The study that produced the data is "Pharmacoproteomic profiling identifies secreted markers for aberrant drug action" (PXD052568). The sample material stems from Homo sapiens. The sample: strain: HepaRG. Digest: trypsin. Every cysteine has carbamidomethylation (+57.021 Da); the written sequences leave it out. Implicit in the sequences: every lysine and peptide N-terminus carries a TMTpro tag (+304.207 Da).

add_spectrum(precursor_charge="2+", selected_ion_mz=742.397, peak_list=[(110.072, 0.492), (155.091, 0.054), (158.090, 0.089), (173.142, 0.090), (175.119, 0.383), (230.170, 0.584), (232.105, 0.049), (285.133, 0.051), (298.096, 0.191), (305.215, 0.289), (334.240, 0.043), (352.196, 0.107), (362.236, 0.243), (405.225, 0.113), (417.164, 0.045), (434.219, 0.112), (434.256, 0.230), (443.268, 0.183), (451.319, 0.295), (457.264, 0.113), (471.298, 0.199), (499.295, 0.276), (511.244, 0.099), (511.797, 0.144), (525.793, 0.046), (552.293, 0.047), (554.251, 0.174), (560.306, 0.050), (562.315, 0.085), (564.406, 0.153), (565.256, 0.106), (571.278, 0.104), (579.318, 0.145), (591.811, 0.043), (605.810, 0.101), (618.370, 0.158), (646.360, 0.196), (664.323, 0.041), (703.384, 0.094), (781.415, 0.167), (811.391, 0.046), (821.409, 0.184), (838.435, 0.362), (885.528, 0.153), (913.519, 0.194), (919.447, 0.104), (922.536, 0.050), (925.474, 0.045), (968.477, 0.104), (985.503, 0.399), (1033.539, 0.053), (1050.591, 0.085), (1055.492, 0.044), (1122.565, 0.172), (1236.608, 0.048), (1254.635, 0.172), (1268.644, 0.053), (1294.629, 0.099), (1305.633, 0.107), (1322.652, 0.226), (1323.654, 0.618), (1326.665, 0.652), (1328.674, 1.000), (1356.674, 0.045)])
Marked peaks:
mz,ion
110.072,imm. H
158.090,y1-NH3
175.119,y1
285.133,internal HF
298.096,internal HC
305.215,tag ion
334.240,a1
362.236,b1
405.225,internal GPIH
434.219,y3
457.264,b6^2
471.298,a2
499.295,b2
525.793,b7^2
554.251,y4-NH3
571.278,y4
605.810,b8^2
618.370,a3
646.360,b3
703.384,b4
781.415,y6
821.409,y7-NH3
838.435,y7
885.528,a6
913.519,b6
968.477,y8-NH3
985.503,y8
1122.565,y9
Peptide matches:
1) GHFGPIHCVR, probability 99%
Modified residues: only the fixed ones
From protein: Serine-threonine kinase receptor-associated protein (STRAP, Q9Y3F4)
Protein positions: 263-272
Observed mass: 1482.779 Da